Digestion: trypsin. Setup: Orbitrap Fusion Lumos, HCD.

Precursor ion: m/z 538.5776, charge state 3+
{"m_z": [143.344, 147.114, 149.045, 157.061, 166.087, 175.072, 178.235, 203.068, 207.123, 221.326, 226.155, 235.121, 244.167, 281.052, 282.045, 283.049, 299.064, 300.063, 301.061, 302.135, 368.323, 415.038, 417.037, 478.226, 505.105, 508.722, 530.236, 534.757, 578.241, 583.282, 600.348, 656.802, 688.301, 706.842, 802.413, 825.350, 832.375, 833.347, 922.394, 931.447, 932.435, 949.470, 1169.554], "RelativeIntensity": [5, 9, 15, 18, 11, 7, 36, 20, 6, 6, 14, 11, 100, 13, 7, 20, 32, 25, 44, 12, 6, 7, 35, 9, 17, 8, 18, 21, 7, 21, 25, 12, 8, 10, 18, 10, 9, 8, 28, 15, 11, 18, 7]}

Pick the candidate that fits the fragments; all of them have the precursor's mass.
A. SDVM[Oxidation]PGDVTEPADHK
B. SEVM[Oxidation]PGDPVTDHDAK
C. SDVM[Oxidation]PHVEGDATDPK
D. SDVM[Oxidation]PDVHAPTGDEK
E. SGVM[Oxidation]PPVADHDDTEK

C fits best. Counting the matched b and y ions gives 6 for A, 1 for B, 9 for C, 6 for D and 1 for E.

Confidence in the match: firm, 99%
Ion assignments: y2 (244.167), y11^2 (583.282), y10^2 (534.757), b2 (203.068), y9 (931.447), y2-H2O (226.155), y12^2 (656.802), b3 (302.135), y8 (832.375), y1 (147.114), a2 (175.072)